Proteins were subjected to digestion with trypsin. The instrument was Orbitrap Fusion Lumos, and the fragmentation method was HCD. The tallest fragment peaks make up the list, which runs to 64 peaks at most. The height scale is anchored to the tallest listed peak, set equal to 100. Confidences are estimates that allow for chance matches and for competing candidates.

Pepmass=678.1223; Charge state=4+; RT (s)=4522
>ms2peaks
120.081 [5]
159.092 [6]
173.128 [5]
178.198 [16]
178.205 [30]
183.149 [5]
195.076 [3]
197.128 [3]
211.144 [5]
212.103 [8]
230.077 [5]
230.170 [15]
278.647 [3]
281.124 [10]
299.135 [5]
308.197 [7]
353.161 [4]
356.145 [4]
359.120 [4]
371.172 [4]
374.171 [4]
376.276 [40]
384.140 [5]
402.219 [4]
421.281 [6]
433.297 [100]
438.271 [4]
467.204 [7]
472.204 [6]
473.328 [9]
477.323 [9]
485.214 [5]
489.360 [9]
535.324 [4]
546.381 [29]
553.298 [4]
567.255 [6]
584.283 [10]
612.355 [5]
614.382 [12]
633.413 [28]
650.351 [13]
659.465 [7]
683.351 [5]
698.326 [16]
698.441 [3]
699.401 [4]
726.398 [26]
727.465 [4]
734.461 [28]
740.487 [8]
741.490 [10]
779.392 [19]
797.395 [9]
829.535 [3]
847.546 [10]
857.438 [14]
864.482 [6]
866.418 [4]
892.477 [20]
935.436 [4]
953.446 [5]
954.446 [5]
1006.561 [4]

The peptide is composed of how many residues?
The peptide is 23 residues long.

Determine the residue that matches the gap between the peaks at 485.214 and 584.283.
Difference 99.069, in line with valine (V) (residue mass 99.068).

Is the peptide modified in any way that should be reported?
Affirmative: a TMT 6/10/11-plex tag on K23.

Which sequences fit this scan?
1) NPSWVNVSSPPLLNDELLTSLGK[TMT6plex] - 99%

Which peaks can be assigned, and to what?
159.092: immonium W, 183.149: int PL-28, 195.076: b2-17, 211.144: int PL, 212.103: b2, 230.077: int ND, 230.170: intact tag, 281.124: b3-18, 299.135: b3, 308.197: int PPL, 353.161: int PSW-18, 359.120: int NDE, 371.172: int PSW, 376.276: y1, 421.281: int PPLL, 433.297: y2, 438.271: int PLLN, 467.204: b4-18, 472.204: int LNDE, 485.214: b4, 535.324: int PPLLN, 546.381: y3, 553.298: int PLLND, 567.255: b5-17, 584.283: b5, 633.413: y4, 650.351: int PPLLND, 683.351: int PSWVNV, 698.326: b6, 734.461: y5, 797.395: b7, 829.535: y6-18, 847.546: y6, 866.418: b8-18, 953.446: b9-18, 954.446: b9-18 isotope

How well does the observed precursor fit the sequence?
The computed m/z is 678.1220; the error is therefore +0.5 ppm.